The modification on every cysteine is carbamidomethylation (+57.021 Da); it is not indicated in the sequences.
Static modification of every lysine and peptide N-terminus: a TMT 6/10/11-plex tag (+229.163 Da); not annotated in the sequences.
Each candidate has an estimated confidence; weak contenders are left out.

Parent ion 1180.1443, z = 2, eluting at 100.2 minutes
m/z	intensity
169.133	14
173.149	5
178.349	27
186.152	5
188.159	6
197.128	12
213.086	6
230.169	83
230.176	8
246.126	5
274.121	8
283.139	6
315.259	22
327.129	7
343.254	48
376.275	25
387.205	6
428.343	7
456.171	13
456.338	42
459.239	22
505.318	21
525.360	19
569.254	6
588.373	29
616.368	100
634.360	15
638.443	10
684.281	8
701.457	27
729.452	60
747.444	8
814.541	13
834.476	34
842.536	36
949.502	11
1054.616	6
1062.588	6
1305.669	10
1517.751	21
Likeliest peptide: LLCLLPDNELDSLEEK
Probability: 99%
Modifications: only the fixed ones; Elemental formula: C98[13C]8H177N21[15N]2O34S; Theoretical neutral mass: 2358.2758 Da; Precursor mass error: -0.7 ppm; Matched intensity: 84%; From protein: E3 ubiquitin-protein ligase listerin (LTN1, O94822); Protein positions: 235-250; Protein's organism: Homo sapiens; Stretches of unproven order: P6-D7, N8-E9
Assignments: 376.275 -> y1, 505.318 -> y2, 634.360 -> y3, 747.444 -> y4, 834.476 -> y5, 949.502 -> y6, 1062.588 -> y7, 1305.669 -> y9, 1517.751 -> y11, 343.254 -> b1, 456.338 -> b2, 616.368 -> b3, 729.452 -> b4, 842.536 -> b5, 1054.616 -> b7, 315.259 -> a1, 428.343 -> a2, 588.373 -> a3, 701.457 -> a4, 814.541 -> a5, 213.086 -> int(PD), 246.126 -> int(LC-CO), 274.121 -> int(LC), 327.129 -> int(PDN), 387.205 -> int(LCL), 456.171 -> int(PDNE), 569.254 -> int(PDNEL), 684.281 -> int(PDNELD), 230.169 -> intact tag

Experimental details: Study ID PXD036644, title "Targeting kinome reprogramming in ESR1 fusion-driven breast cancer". The study covers Homo sapiens and Mus musculus. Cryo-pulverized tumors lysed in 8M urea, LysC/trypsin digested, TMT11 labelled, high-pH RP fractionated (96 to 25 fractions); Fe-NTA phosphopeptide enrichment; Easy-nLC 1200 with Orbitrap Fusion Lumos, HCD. Sample details: material: patient-derived xenograft tumor; clinical group: ER-positive breast cancer; fraction: 04. The proteins had been digested by trypsin. The spectra were recorded with HCD fragmentation.